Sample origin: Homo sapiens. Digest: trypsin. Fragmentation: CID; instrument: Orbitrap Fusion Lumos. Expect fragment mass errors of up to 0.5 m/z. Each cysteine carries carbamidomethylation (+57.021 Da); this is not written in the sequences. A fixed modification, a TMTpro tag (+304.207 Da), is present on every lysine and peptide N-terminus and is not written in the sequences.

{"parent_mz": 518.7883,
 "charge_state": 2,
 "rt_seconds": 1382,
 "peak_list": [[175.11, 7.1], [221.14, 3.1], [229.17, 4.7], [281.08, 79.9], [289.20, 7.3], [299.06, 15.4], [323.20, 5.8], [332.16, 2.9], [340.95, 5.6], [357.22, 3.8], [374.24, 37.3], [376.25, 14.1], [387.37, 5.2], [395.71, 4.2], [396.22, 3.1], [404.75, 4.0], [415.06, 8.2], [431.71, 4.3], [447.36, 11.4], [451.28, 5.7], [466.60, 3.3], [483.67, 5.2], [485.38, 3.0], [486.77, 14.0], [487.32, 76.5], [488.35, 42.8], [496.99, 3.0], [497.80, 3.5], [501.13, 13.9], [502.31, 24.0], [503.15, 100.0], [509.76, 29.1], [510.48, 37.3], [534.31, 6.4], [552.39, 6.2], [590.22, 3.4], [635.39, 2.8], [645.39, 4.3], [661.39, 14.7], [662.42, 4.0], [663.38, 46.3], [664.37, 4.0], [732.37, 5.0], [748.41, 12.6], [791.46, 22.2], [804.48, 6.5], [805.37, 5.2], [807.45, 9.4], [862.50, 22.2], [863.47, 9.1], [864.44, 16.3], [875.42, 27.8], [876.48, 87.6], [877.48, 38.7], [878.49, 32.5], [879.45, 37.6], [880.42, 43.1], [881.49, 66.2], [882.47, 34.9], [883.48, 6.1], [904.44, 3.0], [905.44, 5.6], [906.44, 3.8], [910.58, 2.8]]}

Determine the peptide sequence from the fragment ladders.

The neutral mass of the precursor (m/z 518.7883, 2+) is 1035.562 Da.

Take water plus a proton (19.018) as the start and read the y series from the C-terminus:
y1 175.11: +156.09 = R
y3 374.24: +199.13 = a gap, perhaps A + Q
y4 503.15: +128.91 = E
y5 590.22: +87.07 = S
y6 661.39: +71.17 = A
Last y -> MH+ (whole peptide): 375.18 = A with the terminal +304.21

We read the b series from the N-terminus, starting from a proton (1.007):
b1 376.25: +375.24 = A with the terminal +304.21
b2 447.36: +71.11 = A
b3 534.31: +86.95 = S
b4 663.38: +129.07 = E
b5 791.46: +128.08 = Q
b6 862.50: +71.04 = A
Subtracting water and the last b ion from MH+: 156.06 = R

matched_peptide = AASEQAR; calculated_mass = 1035.563 Da.

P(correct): 0.99
Peak labels: 175.11 (y1), 374.24 (y3), 503.15 (y4), 590.22 (y5), 661.39 (y6), 376.25 (b1), 447.36 (b2), 534.31 (b3), 663.38 (b4), 791.46 (b5), 862.50 (b6), 229.17 (y2-NH3), 357.22 (y3-NH3), 645.39 (b4-H2O), 635.39 (a4), 509.76 (precursor-H2O 2+), 662.42 (y6 iso1), 664.37 (b4 iso1), 863.47 (b6 iso1)